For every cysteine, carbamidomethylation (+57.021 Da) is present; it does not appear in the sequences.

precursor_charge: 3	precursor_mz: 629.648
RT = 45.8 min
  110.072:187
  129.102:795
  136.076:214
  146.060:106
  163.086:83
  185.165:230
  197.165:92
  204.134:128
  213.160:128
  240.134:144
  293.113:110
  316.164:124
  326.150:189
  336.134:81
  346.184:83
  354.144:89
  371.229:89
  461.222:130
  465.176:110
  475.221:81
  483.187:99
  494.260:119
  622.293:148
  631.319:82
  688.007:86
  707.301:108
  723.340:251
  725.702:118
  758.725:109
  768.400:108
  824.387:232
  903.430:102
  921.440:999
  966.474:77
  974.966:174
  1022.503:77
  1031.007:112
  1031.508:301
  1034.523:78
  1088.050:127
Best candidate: W[Trp->Kynurenin]YEIEKIPTTFENGR - 90%
Modified residues: oxidation to kynurenine on W1
Chemical formula: C86H127N21O27
Calculated monoisotopic mass: 1885.9210 Da
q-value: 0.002
Species: Homo sapiens
Neutral mass: 1885.922 Da
Residues whose order the peaks leave open: W1-Y2, I4-K6, N13-R15
Annotated peaks: 136.076 is Imm-Y, 163.086 is a1, 293.113 is int. YE, 326.150 is a2, 336.134 is b2-H2O, 346.184 is y3, 354.144 is b2, 371.229 is int. IEK, 461.222 is y8^2+, 465.176 is b3-H2O, 475.221 is y4, 483.187 is b3, 622.293 is y5, 707.301 is b5-H2O, 723.340 is y6, 824.387 is y7, 903.430 is y8-H2O, 921.440 is y8, 1034.523 is y9

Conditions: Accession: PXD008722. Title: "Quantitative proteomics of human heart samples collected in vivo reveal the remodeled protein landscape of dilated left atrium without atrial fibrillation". The sample is from Homo sapiens. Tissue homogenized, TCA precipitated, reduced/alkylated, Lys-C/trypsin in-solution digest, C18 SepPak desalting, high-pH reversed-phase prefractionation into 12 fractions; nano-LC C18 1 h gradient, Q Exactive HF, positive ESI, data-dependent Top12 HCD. Sample conditions: material: right atrium biopsy; clinical group: mitral valve regurgitation; fraction: 1. Digestion: trypsin. Fragmentation: HCD.